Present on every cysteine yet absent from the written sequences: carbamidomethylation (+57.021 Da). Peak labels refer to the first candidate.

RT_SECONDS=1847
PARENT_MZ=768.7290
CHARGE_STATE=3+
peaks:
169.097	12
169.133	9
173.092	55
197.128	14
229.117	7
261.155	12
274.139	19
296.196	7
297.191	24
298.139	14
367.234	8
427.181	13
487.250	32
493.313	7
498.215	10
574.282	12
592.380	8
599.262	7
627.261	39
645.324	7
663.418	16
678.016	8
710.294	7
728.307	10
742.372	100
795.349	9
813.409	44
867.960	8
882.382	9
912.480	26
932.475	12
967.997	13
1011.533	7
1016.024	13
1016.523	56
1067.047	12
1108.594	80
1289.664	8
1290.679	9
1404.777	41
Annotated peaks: y7 (742.372); y11 (1108.594); b2 (173.092); y8 (813.409); y14 (1404.777); internal PAEEAE (627.261); y4 (487.250); y9 (912.480); internal PAK (297.191); b3 (274.139); internal PAE (298.139); internal PV (197.128); y20 2+ (1016.024); internal PAEE (427.181); internal PA (169.097); y2 (261.155); y5 (574.282); internal PAEEA (498.215); internal PV-CO (169.133); b9-H2O (882.382); internal PAKPVV (592.380); internal PVVA (367.234); y6 (645.324); internal PVV (296.196); internal PAKPV (493.313); y10 (1011.533)
Hits:
#1 TATPAEEAEPAKPVVAPASPENK | confident, 99%
Molecular formula: C100H162N26O36
Share of listed intensity explained: 77%
Backbone bonds with an ion: 12 of 22
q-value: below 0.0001
Protein: HMG box domain-containing protein (SMACR_02857, A0A8S8ZTQ2)
Location: 267-289
Organism: Sordaria macrospora
Precursor neutral mass: 2303.165 Da

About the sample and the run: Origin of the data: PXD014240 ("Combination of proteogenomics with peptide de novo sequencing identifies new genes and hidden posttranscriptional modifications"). Species sampled: Sordaria macrospora. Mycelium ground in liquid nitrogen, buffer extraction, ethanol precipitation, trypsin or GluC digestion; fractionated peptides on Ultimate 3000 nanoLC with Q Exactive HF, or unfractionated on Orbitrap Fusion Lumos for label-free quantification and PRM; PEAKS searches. Sample conditions: strain: R19027 (wild type); genotype: wild type; genome: PRJNA391581; material: mycelium; time: 7 days; medium: BMM liquid medium; method: trypsin digestion, pH 8. Enzyme used for proteolysis: trypsin.